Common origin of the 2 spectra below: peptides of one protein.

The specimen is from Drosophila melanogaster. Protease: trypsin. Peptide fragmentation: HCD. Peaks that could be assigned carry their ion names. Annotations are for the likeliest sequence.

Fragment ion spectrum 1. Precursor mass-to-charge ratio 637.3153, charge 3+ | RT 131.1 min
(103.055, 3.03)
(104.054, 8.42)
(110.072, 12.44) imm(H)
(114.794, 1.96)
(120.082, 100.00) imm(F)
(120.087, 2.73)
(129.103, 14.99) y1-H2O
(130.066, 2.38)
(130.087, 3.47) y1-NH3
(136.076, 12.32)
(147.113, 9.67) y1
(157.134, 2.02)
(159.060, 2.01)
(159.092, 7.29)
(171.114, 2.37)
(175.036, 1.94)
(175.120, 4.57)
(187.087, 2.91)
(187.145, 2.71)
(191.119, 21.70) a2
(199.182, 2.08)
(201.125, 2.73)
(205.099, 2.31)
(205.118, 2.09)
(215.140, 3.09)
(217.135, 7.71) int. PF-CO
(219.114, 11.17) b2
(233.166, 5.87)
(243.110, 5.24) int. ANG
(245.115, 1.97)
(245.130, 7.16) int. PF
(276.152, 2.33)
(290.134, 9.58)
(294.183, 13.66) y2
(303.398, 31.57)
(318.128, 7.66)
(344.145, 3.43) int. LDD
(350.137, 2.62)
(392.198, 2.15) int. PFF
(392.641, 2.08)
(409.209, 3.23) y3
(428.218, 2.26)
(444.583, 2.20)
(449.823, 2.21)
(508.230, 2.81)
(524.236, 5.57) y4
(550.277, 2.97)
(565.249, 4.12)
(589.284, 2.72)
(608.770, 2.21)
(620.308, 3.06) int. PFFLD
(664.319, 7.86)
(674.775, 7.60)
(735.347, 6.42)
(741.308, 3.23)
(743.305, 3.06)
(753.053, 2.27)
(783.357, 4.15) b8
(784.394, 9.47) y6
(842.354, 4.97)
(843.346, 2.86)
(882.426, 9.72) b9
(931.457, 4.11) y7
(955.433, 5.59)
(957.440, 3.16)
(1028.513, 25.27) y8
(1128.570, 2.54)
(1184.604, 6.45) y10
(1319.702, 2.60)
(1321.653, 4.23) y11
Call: FANGAQHGVPFFLDDFK
Posterior probability: 0.99
Next best: none in contention

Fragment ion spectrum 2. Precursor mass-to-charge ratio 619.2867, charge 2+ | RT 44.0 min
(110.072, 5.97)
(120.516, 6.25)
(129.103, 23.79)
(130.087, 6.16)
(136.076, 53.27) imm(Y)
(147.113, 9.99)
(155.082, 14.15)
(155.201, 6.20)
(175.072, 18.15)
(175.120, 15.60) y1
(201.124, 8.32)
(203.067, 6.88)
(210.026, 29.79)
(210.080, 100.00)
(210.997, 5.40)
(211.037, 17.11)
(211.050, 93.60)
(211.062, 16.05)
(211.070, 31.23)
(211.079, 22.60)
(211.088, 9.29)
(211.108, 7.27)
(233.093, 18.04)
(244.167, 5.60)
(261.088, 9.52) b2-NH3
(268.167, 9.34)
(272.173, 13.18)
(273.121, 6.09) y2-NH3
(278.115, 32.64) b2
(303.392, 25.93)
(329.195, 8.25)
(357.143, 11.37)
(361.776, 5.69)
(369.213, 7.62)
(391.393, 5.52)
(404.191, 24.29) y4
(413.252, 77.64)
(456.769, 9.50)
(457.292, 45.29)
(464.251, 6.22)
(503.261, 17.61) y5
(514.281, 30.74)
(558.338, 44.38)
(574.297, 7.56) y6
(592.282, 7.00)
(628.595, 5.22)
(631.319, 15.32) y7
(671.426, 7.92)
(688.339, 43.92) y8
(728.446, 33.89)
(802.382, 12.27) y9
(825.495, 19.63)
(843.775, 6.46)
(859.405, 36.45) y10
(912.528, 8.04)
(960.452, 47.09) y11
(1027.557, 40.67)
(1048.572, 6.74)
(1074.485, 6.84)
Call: YNTGNGGAVGGDR
Posterior probability: 0.99
Next best: none in contention

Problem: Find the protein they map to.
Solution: Farmer, isoform H (frm, B7Z0B9).

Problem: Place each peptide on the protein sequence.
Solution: FANGAQHGVPFFLDDFK (147-163), YNTGNGGAVGGDR (409-421).

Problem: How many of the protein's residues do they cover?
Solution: Residues covered: 30; residues in the protein: 1180; coverage: 3%.